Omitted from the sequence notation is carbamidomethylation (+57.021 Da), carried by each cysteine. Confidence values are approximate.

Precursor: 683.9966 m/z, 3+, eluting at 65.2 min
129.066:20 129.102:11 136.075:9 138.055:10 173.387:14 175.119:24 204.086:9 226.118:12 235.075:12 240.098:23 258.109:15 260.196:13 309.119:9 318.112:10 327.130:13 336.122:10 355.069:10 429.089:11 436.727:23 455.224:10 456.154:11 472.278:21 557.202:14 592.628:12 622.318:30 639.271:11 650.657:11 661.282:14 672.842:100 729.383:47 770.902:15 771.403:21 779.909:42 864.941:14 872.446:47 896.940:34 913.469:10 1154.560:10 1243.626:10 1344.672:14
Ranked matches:
* EQSM[+15.9949]TITGGSGLPKDEIDR: 0.90
Modifications: oxidation on M4
Calculated monoisotopic mass: 2048.9684 Da
Matched intensity: 67%
Backbone bonds with an ion: 7 of 18
Neutral mass: 2048.968 Da
Residues whose order the peaks leave open: E1-Q2, S3-M4, G8-L12, P13-D18
Explained peaks: y13++ 672.84; y7 872.45; y14++ 729.38; y15++ 779.91; y17++ 896.94; y12++ 622.32; y1 175.12; b2-H2O 240.10; y7++ 436.73; y15-H2O++ isotope 771.40; b2 258.11; y15-H2O++ 770.90; y17-CH4SO++ 864.94; y13 1344.67; b3-H2O 327.13; internal-SM[+15.9949] 235.08; internal-SM[+15.9949]T-H2O 318.11; internal-SM[+15.9949]T 336.12; y12 1243.63

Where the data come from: The protease here was trypsin. Instrument: Orbitrap Fusion, HCD.